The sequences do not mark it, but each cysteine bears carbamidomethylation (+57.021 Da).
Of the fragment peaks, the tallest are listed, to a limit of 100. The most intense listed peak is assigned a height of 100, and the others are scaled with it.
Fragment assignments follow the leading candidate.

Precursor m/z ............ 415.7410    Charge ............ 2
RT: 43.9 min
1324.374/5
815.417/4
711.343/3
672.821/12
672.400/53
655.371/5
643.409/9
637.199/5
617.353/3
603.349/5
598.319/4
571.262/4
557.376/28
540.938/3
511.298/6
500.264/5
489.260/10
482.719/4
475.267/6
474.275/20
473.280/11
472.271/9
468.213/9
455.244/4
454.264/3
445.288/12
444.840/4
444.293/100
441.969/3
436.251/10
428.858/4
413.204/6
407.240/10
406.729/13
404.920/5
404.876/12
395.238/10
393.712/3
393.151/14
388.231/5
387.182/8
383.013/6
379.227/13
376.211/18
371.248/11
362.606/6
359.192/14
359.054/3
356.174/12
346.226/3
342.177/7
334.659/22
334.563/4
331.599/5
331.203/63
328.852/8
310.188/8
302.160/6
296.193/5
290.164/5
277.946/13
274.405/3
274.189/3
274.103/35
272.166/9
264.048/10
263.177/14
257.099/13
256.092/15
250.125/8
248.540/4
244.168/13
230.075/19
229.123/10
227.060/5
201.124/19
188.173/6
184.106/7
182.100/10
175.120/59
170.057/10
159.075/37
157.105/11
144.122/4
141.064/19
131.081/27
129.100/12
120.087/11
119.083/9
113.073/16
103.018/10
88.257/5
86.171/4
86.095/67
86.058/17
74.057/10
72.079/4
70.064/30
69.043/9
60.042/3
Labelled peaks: 175.120 y1 +R | 274.189 y2 +V | 331.203 y3 +G | 444.293 y4 +L | 557.376 y5 +L | 672.400 y6 +D | 159.075 b2 +GT | 274.103 b3 +D | 387.182 b4 +L | 500.264 b5 +L | 655.371 y6-NH3 | 141.064 b2-H2O | 256.092 b3-H2O | 131.081 a2 | 359.192 a4 | 472.271 a5 | 406.729 precursor-H2O 2+ | 72.079 immonium V | 86.095 immonium L/I
Possible peptides:
1) GTDLLGVR - 99%
Chemical formula: C35H63N11O12; Monoisotopic mass: 829.4658 Da; Intensity explained: 45%; Protein match: Aconitate hydratase (acnA, I3R1X8); Protein positions: 816-823; Species: Haloferax mediterranei; Observed mass: 829.467 Da; Order taken from the database: G1-T2

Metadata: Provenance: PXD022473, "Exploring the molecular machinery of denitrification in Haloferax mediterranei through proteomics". The sample was prepared from Haloferax mediterranei ATCC 33500. The sample: strain: R-4 (ATCC 33500); material: membrane fraction (detergent micelles); genotype: wild type; treatment: anaerobic with 50 mM nitrate (denitrifying); time: 6 days anaerobic incubation; medium: 20% salt water with 0.5% yeast extract; extract: Triton X-100 solubilised membrane proteins; method: reversed-phase peptide LC, positive ESI QTOF, Auto MS/MS. Digested with trypsin. The experiment used CID for fragmentation.